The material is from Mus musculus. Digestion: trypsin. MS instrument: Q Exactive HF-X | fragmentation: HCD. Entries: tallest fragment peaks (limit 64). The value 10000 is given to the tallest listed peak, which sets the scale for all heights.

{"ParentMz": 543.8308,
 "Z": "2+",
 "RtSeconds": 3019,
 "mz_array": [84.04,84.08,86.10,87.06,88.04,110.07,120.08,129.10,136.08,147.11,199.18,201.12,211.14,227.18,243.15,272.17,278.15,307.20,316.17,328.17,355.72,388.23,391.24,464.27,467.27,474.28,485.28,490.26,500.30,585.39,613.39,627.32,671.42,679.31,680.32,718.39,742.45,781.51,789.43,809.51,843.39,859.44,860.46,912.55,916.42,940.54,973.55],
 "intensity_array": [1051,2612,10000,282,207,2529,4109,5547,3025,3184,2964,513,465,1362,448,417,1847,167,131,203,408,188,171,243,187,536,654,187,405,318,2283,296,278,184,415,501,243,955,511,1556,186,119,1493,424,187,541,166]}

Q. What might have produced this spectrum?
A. RMVLLPVMK
Probability correct: 98%

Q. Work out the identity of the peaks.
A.
147.11,y1
278.15,y2
474.28,y4
500.30,b4
613.39,b5
307.20,b5^2
355.72,b6^2
809.51,b7
940.54,b8
129.10,y1-18
585.39,a5
781.51,a7
912.55,a8
328.17,int PVM
84.08,imm. K-17
86.10,imm. L/I

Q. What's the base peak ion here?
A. Identity of m/z 86.10: imm. L/I - the immonium ion of leucine or isoleucine.

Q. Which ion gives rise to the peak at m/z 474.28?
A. m/z 474.28 is due to y4, that is, the last 4 residues (PVMK), charge 1+.

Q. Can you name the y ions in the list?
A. y1, y2 and y4.

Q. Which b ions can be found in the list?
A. b4, b5, b6, b7 and b8.